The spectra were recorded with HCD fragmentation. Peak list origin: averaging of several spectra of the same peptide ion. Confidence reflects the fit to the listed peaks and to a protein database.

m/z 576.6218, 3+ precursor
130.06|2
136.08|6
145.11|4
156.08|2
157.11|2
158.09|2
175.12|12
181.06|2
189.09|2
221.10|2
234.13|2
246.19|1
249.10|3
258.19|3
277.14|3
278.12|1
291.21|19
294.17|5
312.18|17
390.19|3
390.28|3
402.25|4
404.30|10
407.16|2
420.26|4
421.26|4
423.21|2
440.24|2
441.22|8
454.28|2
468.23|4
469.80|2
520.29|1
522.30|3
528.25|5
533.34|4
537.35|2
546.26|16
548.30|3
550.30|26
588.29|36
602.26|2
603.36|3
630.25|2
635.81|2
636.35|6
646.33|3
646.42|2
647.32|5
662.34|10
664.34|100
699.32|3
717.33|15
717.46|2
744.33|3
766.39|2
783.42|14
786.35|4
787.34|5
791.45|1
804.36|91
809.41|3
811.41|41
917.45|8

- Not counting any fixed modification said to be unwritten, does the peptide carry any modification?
  Yes: an iTRAQ 4-plex tag on the N-terminus.

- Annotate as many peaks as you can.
  y(1) (175.12); y(2) (312.18); y(3) (441.22); y(4) (588.29); y(5) (717.33); y(6) (804.36); y(7) (917.45); b(1) (258.19); b(2) (421.26); b(3) (550.30); b(4) (664.34); b(5) (811.41); y(1)-H2O (157.11); y(1)-NH3 (158.09); y(2)-H2O (294.17); y(3)-H2O (423.21); y(5)-H2O (699.32); y(6)-H2O (786.35); y(6)-NH3 (787.34); b(4)-H2O (646.33); b(4)-NH3 (647.32); a(3) (522.30); a(4) (636.35); a(5) (783.42); int(YEN) (407.16); immonium Y (136.08); intact tag (145.11)

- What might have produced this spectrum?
  (itraq4)-LYENFISEFEHR
Certainty: 99%
Other contenders: none

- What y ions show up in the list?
  y1, y2, y3, y4, y5, y6 and y7.

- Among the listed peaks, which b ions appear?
  b1, b2, b3, b4 and b5.

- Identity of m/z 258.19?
  m/z 258.19 is due to b(1), that is, the first residue (L), charge 1+.